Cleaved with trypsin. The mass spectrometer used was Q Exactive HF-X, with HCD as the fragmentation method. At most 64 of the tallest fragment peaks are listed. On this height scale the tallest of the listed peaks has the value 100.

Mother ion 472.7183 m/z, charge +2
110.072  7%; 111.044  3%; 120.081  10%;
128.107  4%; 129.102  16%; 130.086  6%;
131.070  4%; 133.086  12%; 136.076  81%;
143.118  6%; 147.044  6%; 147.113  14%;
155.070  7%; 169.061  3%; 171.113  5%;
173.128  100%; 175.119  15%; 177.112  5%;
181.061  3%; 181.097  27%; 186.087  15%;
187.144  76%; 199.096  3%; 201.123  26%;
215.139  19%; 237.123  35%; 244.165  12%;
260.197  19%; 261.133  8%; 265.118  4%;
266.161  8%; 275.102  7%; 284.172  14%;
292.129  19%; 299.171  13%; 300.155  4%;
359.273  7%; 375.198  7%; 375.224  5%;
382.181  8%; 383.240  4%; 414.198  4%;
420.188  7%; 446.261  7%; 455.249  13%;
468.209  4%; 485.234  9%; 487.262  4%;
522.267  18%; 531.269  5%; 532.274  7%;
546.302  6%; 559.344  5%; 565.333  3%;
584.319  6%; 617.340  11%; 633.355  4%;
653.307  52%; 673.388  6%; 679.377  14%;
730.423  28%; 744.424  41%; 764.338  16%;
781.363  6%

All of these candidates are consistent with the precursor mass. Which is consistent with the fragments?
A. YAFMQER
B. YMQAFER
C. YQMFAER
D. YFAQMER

YQMFAER, option C. How many b and y ions match? 3 for A, 3 for B, 6 for C and 3 for D.

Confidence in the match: firm
Annotated peaks: 175.119 -> y1, 375.198 -> y3, 522.267 -> y4, 653.307 -> y5, 781.363 -> y6, 292.129 -> b2, 764.338 -> y6-NH3, 382.181 -> y6-H2O++, 275.102 -> b2-NH3, 120.081 -> imm F, 136.076 -> imm Y
Likely interfering peptide: TVANIADIK, 2+, precursor 472.77. Ions: 147.113 -> y1, 201.123 -> b2, 260.197 -> y2, 375.224 -> y3, 446.261 -> y4, 559.344 -> y5, 673.388 -> y6, 744.424 -> y7